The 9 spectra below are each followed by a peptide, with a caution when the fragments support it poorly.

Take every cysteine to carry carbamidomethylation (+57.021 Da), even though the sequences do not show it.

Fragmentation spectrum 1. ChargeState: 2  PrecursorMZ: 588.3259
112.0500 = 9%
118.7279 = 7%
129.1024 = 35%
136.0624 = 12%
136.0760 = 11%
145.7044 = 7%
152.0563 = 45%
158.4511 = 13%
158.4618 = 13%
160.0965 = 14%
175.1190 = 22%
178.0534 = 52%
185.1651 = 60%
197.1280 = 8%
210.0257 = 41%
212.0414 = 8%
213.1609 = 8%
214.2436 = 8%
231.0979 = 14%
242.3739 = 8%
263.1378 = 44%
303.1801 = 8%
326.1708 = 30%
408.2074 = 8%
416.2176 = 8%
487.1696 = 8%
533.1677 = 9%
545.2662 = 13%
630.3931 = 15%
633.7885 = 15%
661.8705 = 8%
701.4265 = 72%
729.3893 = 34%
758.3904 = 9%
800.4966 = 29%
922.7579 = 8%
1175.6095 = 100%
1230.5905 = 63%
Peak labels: none
Candidates, best first: not identified

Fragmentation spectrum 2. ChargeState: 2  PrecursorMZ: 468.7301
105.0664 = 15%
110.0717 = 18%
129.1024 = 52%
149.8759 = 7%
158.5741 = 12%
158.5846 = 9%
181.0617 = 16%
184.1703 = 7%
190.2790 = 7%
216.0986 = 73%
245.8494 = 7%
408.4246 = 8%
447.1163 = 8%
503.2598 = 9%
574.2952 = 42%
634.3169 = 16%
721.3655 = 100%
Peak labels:
y4 503.2598
y5 574.2952
y6 721.3655
b2 216.0986
Candidates, best first:
1. SQFAEAQR, 80%

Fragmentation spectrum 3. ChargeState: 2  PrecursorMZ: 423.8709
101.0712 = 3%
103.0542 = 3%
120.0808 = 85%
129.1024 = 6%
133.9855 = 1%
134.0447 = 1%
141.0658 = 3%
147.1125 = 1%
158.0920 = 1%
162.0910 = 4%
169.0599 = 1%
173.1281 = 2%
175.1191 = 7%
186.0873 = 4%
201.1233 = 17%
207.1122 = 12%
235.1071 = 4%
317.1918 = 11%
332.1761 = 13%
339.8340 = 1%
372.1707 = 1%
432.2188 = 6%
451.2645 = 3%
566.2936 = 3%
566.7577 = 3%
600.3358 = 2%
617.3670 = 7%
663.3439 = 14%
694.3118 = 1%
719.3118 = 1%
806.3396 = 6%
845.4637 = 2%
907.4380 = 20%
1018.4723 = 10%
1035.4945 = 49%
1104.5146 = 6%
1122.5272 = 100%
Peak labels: none
Candidates, best first: no confident match

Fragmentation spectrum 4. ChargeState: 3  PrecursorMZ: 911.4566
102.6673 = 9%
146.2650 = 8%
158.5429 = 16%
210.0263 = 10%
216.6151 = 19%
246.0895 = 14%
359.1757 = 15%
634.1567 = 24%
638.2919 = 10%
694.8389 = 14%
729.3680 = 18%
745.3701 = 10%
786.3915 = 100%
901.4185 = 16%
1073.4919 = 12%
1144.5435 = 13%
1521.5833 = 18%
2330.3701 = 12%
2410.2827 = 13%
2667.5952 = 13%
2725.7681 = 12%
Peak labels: none
Candidates, best first: no peptide assigned

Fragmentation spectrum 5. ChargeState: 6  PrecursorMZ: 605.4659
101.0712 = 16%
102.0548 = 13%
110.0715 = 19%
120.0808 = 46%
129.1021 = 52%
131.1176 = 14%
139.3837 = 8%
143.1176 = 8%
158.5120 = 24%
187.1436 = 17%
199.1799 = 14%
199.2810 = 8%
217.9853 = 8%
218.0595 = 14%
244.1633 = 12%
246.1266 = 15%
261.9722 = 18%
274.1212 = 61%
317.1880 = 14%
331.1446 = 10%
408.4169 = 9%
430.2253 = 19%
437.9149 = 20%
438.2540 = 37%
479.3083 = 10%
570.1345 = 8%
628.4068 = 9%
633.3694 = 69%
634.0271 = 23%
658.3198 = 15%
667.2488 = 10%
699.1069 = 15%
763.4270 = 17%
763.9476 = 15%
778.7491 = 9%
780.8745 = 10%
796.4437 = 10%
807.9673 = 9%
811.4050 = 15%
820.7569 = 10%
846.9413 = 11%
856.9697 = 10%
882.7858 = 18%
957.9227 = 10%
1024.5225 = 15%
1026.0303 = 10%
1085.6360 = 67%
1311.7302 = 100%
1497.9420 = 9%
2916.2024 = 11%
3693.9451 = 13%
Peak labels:
y9 1085.6360
y11 1311.7302
y11³⁺ 437.9149
y13²⁺ 763.4270
b2 274.1212
a2 246.1266
imm(E) 102.0548
imm(H) 110.0715
imm(F) 120.0808
Candidates, best first:
1. LCLGCMTFGEPDRGNHAWTLPEESSRPIIKR, 60%

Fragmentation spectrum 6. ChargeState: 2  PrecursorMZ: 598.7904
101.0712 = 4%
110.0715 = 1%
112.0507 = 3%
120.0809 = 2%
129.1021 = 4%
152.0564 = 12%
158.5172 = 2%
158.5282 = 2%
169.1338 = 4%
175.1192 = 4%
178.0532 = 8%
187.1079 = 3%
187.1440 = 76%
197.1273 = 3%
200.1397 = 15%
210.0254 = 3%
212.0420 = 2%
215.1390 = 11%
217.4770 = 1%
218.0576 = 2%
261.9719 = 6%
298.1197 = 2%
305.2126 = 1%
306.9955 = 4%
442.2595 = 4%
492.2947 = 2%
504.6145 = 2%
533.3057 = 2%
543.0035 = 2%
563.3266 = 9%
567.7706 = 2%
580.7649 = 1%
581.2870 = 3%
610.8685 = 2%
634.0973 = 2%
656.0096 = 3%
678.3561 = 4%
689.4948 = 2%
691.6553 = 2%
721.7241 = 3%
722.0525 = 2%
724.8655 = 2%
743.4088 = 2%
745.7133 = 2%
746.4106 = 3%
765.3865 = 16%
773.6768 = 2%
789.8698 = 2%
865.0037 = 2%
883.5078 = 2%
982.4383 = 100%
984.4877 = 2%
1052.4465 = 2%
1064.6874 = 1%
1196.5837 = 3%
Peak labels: none
Candidates, best first: unassigned

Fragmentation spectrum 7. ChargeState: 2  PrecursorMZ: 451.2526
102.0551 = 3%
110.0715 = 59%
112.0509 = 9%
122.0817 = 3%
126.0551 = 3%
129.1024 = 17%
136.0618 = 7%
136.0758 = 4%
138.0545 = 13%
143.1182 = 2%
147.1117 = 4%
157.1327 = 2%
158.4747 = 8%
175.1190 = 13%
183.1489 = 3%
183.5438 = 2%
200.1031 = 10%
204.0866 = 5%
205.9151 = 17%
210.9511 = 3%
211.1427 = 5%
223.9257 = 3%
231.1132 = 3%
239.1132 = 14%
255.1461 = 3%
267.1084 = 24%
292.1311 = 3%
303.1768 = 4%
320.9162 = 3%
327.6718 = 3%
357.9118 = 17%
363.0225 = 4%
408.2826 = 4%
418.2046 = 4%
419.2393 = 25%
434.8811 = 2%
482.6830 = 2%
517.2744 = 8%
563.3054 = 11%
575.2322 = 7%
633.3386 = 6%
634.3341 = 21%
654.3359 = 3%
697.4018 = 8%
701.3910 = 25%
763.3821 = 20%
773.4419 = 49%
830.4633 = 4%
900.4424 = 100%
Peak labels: none
Candidates, best first: not identified

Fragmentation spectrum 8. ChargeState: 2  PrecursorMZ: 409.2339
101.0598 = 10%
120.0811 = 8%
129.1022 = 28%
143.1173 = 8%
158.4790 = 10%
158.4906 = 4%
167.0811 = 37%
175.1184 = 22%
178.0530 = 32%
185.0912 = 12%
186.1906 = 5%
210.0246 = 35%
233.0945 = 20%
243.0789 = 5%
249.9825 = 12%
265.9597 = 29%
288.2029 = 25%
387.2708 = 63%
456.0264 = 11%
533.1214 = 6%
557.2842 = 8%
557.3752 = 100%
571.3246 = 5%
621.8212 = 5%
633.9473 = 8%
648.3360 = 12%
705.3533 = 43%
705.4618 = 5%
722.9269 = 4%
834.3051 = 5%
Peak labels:
y1 175.1184
y2 288.2029
y3 387.2708
y5 557.3752
b2-H2O 243.0789
a2 233.0945
Candidates, best first:
1. EMGLVLR, 75%

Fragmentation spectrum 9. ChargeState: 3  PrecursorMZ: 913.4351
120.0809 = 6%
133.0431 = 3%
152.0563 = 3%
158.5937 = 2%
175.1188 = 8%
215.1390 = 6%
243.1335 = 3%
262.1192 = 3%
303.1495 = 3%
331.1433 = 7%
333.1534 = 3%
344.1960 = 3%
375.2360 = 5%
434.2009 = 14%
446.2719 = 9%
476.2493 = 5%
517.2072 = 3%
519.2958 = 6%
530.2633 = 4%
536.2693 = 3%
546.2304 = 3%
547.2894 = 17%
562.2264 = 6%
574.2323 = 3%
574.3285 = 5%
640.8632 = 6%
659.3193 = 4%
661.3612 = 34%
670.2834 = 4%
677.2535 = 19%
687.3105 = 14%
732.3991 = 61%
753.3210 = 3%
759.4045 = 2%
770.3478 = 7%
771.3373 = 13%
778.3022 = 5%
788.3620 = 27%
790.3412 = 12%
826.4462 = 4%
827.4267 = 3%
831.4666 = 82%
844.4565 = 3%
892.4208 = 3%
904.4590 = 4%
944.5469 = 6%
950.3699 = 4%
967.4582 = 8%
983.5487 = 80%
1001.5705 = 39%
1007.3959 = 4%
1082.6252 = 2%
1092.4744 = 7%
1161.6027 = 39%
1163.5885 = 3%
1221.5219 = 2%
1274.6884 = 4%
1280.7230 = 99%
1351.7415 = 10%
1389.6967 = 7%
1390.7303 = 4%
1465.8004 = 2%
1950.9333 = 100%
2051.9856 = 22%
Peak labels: none
Candidates, best first: none found

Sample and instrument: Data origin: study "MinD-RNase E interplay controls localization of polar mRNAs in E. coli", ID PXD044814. The sample was obtained from Escherichia coli. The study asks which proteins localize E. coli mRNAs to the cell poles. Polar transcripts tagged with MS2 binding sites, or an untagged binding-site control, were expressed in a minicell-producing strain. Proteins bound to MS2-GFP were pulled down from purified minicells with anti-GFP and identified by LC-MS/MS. The digest was prepared with trypsin. Spectrometer: Q Exactive Plus. These are deconvoluted peaks, so an ion of higher charge, the precursor included, can appear at its 1+ m/z.